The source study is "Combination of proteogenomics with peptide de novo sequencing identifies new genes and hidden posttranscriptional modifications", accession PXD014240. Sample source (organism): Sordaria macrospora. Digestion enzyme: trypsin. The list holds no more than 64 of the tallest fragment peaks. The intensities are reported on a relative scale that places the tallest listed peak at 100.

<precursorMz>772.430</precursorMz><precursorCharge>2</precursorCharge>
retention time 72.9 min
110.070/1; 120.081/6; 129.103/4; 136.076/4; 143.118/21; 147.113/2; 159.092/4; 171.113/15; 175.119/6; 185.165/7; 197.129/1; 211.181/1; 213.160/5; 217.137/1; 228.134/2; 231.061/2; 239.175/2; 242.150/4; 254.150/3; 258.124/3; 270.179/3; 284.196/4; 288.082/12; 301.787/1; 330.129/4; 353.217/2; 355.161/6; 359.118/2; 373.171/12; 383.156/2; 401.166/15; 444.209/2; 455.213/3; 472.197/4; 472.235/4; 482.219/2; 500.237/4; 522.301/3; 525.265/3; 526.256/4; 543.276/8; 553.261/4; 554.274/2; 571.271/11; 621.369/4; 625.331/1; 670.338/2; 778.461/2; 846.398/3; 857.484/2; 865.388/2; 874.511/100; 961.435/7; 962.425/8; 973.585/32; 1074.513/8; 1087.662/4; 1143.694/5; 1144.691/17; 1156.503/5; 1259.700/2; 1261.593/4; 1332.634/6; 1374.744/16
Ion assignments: {"175.12": "y1 +R", "522.30": "y4 +LYA", "621.37": "y5 +V", "874.51": "y8 +PGV", "973.59": "y9 +V", "1143.69": "y11 +GI", "171.11": "b2 +AV", "401.17": "b4 +N(+0.98)D", "571.27": "b6 +GI", "670.34": "b7 +V", "857.48": "y8-NH3", "383.16": "b4-H2O", "553.26": "b6-H2O", "143.12": "a2", "373.17": "a4", "543.28": "a6", "185.17": "int(IV-CO)", "197.13": "int(VP)", "213.16": "int(IV)", "231.06": "int(N(+0.98)D)", "254.15": "int(VPG)", "270.18": "int(GIV)", "288.08": "int(N(+0.98)DG)", "330.13": "int(VN(+0.98)D)", "353.22": "int(VPGV)", "136.08": "imm Y"}
Leading candidate: AVN(+0.98)DGIVPGVVLYAR (0.80) or another sequence or form (0.20)